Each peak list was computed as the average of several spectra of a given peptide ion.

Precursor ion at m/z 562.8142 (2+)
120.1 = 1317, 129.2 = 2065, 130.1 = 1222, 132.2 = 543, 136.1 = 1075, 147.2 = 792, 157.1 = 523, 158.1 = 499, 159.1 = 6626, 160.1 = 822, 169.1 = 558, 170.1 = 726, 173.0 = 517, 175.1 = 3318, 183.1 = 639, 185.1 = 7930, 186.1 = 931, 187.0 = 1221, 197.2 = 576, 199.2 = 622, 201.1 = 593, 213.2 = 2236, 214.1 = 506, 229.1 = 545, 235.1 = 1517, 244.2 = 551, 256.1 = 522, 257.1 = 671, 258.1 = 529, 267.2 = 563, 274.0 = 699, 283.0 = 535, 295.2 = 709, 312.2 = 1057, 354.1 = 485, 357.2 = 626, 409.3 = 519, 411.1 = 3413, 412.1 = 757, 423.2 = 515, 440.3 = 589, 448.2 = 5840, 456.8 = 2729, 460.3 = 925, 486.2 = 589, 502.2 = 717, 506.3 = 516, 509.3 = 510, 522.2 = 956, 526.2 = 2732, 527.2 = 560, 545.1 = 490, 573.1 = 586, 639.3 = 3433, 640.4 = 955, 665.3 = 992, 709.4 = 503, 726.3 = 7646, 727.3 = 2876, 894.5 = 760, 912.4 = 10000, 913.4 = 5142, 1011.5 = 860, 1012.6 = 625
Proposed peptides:
1) LVWSLDVHR, probability 99%
Modified residues: none | Molecular formula: C52H81N15O13 | Matched intensity: 65%
Matched peaks: 912.4 (y7), 185.1 (a2), 726.3 (y6), 159.1 (immonium W), 913.4 (y7 isotope), 639.3 (y5), 411.1 (y3), 175.1 (y1), 727.3 (y6 isotope), 526.2 (y4), 456.8 (y7²⁺), 213.2 (b2), 312.2 (y2), 640.4 (y5 isotope), 1011.5 (y8), 894.5 (y7-H2O), 412.1 (y3 isotope), 295.2 (y2-NH3), 1012.6 (y8 isotope), 486.2 (b4), 527.2 (y4 isotope), 157.1 (y1-H2O), 506.3 (y8²⁺), 709.4 (y6-NH3)

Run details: Organism: Zea mays. Fragmentation by HCD. Fragment m/z values are accurate only to about 0.5.